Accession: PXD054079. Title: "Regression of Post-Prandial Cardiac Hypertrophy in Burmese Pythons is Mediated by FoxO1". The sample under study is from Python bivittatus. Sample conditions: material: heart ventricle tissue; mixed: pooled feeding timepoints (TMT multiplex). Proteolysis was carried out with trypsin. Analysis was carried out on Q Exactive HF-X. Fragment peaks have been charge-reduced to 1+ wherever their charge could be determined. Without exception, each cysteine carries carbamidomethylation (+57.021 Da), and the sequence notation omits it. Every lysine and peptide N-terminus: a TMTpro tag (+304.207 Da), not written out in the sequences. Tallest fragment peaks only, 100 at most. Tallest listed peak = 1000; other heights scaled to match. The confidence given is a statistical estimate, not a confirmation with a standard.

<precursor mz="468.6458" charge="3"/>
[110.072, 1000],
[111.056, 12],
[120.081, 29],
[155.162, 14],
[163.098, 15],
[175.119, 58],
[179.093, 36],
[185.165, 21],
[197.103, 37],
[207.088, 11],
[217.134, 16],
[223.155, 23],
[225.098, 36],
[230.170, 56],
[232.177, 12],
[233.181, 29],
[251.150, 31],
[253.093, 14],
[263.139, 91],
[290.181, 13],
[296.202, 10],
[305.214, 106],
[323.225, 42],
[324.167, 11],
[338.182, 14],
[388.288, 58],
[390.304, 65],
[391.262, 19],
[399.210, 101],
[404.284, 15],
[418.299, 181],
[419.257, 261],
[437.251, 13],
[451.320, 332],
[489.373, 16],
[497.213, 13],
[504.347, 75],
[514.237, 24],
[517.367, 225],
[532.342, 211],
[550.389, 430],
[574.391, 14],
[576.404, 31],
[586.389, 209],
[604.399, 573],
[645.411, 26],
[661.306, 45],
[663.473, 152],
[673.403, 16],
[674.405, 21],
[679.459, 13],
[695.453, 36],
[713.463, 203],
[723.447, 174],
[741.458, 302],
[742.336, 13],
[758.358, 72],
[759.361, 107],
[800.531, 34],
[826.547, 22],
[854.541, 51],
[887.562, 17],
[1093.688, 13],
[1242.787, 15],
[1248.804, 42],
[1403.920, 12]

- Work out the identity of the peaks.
  110.072 = imm(H), 604.399 = b(3), 550.389 = y(2), 451.320 = y(1), 741.458 = b(4), 517.367 = b(2), 586.389 = b(3)-H2O, 713.463 = a(4), 418.299 = b(1), 723.447 = b(4)-H2O, 663.473 = y(3), 305.214 = cleaved tag, 390.304 = a(1), 854.541 = b(5), 197.103 = internal SH-CO, 225.098 = internal SH, 800.531 = y(4), 576.404 = a(3), 251.150 = internal HL, 223.155 = internal HL-CO, 826.547 = a(5), 887.562 = y(5), 489.373 = a(2), 338.182 = internal SHL, 437.251 = internal VSHL, 1403.920 = parent, 324.167 = internal VSH, 207.088 = internal SH-H2O

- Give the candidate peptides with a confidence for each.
  IVSHLVK
Estimated probability: 0.99
Also possible: none found

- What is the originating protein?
  THO complex subunit 5 homolog (THOC5, A0A9F2R7E4), residues 515 to 521.

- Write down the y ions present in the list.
  y1, y2, y3, y4 and y5.

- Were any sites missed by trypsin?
  Zero.

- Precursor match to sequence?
  m/z calculated: 468.6458. Resulting error: -0.1 ppm.